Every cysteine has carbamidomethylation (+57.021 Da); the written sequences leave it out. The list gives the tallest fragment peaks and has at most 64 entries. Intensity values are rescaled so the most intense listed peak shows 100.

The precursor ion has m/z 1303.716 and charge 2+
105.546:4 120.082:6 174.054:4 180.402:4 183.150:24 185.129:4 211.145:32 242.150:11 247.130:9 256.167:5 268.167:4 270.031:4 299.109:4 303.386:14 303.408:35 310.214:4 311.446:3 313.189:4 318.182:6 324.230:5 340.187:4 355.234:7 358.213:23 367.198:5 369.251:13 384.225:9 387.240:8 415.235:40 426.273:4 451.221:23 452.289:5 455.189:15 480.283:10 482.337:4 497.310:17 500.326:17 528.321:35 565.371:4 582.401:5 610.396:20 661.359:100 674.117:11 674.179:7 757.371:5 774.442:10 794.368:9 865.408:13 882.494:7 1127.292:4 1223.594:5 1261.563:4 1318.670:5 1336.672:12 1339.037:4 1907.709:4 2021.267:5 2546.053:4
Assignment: LQLAALPNQDPLEASTGLIPLFGID (0.90)
PTMs: none | Molecular formula: C119H192N28O37 | Explained intensity: 58% | Protein match: Superoxide dismutase [Mn], mitochondrial (Sod2, Q00637) | Position in protein: 151-175 | Protein's organism: Drosophila melanogaster | Termini: one end was not made by the enzyme | Order not fixed by the main ion series: L1-Q2, P7-L18, P20-L21, F22-G23, I24-D25
Identified fragments: y2 at 247.130 | y4 at 451.221 | y6 at 661.359 | y7 at 774.442 | b2 at 242.150 | b3 at 355.234 | b4 at 426.273 | b5 at 497.310 | b6 at 610.396 | b5-NH3 at 480.283 | a6 at 582.401 | int LAA at 256.167 | int QLA at 313.189 | int LFG at 318.182 | int LIP at 324.230 | int PLE at 340.187 | int PLF at 358.213 | int LAAL at 369.251 | int QLAA at 384.225 | int PLFG at 415.235 | int PNQD at 455.189 | int PLFGI at 528.321 | imm(F) at 120.082

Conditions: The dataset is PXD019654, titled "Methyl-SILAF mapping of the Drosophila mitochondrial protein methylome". Origin (species): Drosophila melanogaster. Proteins were subjected to digestion with trypsin. Precursors were fragmented using HCD.